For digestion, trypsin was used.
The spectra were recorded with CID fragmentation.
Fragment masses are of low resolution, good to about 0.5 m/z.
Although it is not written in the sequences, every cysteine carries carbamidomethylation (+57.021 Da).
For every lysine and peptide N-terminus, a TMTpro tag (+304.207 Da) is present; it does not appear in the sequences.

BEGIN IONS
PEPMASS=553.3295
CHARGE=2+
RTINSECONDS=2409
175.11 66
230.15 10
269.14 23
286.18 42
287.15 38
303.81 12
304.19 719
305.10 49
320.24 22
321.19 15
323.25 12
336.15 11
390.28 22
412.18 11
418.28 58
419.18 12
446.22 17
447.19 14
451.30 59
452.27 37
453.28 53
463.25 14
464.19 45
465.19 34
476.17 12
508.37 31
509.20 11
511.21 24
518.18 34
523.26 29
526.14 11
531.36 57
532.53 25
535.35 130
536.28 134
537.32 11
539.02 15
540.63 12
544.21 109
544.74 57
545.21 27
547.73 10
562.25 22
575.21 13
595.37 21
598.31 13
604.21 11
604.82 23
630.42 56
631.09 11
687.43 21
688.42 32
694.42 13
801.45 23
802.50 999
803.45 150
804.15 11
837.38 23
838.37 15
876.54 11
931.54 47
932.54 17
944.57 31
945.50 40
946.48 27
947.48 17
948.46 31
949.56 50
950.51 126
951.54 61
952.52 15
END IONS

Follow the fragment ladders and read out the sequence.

Taking the precursor at m/z 553.3295 with its charge of 2+, we get a neutral mass of 1104.644 Da.

y ladder, starting at 19.018 for water plus a proton, read from the C-terminus:
y1 175.11: +156.09 = R
y2 304.19: +129.08 = E
y? 688.42: +384.23 = residues left unassigned
Mass difference, last y ion to MH+: 417.23 = L/I with the terminal +304.21

b ladder, starting at 1.007 for a proton, read from the N-terminus:
b1 418.28: +417.27 = L/I with the terminal +304.21
b2 531.36: +113.08 = L/I
b3 630.42: +99.06 = V
b4 687.43: +57.01 = G
b5 802.50: +115.07 = D
b6 931.54: +129.04 = E
Last b -> MH+ - H2O (whole peptide): 156.10 = R

LLVGDER matches; calculated mass 1104.646 Da. The masses do not tell L from I, so that choice is not read from the ladders.

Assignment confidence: 98%
Peaks accounted for:
m/z 802.50: b5
m/z 304.19: y2
m/z 803.45: b5 iso1
m/z 544.21: p-H2O²⁺
m/z 175.11: y1
m/z 418.28: b1
m/z 531.36: b2
m/z 630.42: b3
m/z 931.54: b6
m/z 286.18: y2-H2O
m/z 688.42: y6
m/z 532.53: b2 iso1
m/z 390.28: a1
m/z 687.43: b4
m/z 932.54: b6 iso1